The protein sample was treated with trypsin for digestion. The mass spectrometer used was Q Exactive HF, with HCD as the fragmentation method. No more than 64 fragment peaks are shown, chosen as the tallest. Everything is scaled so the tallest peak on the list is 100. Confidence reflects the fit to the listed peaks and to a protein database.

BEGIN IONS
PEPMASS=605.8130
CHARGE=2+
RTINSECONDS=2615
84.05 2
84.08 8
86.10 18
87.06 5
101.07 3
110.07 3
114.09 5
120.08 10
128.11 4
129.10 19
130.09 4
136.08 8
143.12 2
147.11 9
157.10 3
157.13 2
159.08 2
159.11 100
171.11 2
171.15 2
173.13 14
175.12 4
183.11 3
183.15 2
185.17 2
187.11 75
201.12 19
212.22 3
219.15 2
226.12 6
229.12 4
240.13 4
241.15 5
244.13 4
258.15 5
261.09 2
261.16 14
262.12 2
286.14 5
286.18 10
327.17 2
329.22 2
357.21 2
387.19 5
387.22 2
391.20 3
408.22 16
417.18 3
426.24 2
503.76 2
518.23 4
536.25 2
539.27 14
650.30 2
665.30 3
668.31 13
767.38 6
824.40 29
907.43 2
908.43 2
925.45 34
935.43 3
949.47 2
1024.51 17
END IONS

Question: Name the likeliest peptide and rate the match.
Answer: SVVTGVEMFNK
Assignment confidence: high

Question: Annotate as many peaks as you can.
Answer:
84.05  imm E-H2O
84.08  imm K-NH3
87.06  imm N
120.08  imm F
129.10  y1-H2O
130.09  y1-NH3
147.11  y1
157.10  int(GV)
159.08  int(TG)
159.11  a2
173.13  int(VT-CO)
183.11  int(VT-H2O)
187.11  b2
201.12  int(VT)
229.12  int(VE)
240.13  int(VTG-H2O)
244.13  y2-NH3
258.15  int(VTG)
261.09  int(EM)
261.16  y2
262.12  int(FN)
286.14  int(GVE)
286.18  b3
357.21  int(VVTG)
387.19  int(TGVE)
387.22  b4
391.20  y3-NH3
408.22  y3
417.18  int(GVEM)
426.24  b5-H2O
503.76  y9-H2O^2+
539.27  y4
650.30  y5-H2O
668.31  y5
767.38  y6
824.40  y7
907.43  y8-H2O
908.43  y8-NH3
925.45  y8
1024.51  y9

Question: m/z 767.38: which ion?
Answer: The ion y6 gives the peak at m/z 767.38; it corresponds to the last 6 residues (VEMFNK), charge 1+.